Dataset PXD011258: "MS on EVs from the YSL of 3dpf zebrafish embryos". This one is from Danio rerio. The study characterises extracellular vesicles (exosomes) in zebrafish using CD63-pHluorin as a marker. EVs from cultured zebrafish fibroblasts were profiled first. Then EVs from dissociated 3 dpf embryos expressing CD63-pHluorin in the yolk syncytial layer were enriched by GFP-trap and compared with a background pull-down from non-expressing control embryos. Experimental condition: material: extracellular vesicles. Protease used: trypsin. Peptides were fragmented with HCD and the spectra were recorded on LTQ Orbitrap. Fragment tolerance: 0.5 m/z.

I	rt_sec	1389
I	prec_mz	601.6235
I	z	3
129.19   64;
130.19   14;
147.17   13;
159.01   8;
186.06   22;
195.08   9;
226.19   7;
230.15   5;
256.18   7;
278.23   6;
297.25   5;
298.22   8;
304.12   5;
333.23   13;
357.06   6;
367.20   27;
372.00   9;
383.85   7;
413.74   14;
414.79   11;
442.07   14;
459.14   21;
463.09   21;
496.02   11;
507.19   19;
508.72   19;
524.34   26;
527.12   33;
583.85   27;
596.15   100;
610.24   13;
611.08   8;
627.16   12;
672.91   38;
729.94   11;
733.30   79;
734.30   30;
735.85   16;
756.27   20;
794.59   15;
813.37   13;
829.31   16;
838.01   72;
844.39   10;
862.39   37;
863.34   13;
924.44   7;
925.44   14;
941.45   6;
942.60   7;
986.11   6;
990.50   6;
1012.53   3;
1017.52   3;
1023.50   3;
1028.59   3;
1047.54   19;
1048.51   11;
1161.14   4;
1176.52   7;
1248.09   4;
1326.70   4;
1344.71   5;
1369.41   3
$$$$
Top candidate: KSENPAEGKEPESSWK
How sure: confident
Modifications: none; Chemical formula: C77H119N21O29; Intensity explained: 65%; Source protein: Sodium/potassium-transporting ATPase subunit beta (atp1b3a, Q8QHI1); Species: Danio rerio; Precursor neutral mass: 1801.849 Da; Residues the ladder does not order: P5-A6, P11-E12
Fragment ions: {"y1-H2O": 129.19, "y1": 147.17, "imm W": 159.01, "b4 2+": 230.15, "y2": 333.23, "y6 2+": 367.20, "b4-NH3": 442.07, "b4": 459.14, "y8 2+": 496.02, "y4": 507.19, "y9 2+": 524.34, "b10-H2O 2+ or b10-NH3 2+": 527.12, "b6-NH3": 610.24, "b6": 627.16, "y12 2+": 672.91, "y13 2+": 729.94, "y6": 733.30, "y6 M+1": 734.30, "b14 2+": 735.85, "b7": 756.27, "y14 2+": 794.59, "b8": 813.37, "y15 2+": 838.01, "y7-H2O": 844.39, "y7": 862.39, "y7 M+1": 863.34, "b9-NH3": 924.44, "b9": 941.45, "y8": 990.50, "y9": 1047.54, "y9 M+1": 1048.51, "y10": 1176.52, "y12": 1344.71}